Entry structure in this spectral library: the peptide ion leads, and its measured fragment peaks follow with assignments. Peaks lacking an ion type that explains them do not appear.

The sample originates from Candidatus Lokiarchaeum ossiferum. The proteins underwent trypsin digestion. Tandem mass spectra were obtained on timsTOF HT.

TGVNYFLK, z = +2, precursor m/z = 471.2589
peak 240.133 / 4 b3-18, peak 258.142 / 3 b3, peak 271.138 / 4 internal GVN, peak 372.181 / 3 b4, peak 407.266 / 27 y3, peak 412.218 / 4 y7-17(2+), peak 425.180 / 15 internal NYF, peak 434.204 / 13 internal GVNY, peak 462.754 / 5 precursor-17(2+), peak 507.257 / 3 a5
peak 517.240 / 3 b5-18, peak 518.220 / 6 b5-17, peak 535.245 / 3 b5, peak 570.328 / 18 y4, peak 664.318 / 4 b6-18, peak 667.344 / 18 y5-17, peak 684.372 / 100 y5, peak 783.438 / 57 y6, peak 840.459 / 100 y7
Confidence: firm, 99%

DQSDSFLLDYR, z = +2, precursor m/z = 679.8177
peak 244.091 / 20 b2, peak 314.094 / 10 b3-17, peak 338.181 / 25 y2, peak 428.141 / 12 b4-18, peak 453.210 / 72 y3, peak 506.247 / 13 y8-17(2+), peak 566.292 / 49 y4, peak 826.447 / 44 y6, peak 913.475 / 21 y7, peak 1028.505 / 26 y8
peak 1097.536 / 8 y9-18, peak 1115.531 / 100 y9
Confidence: firm, 99%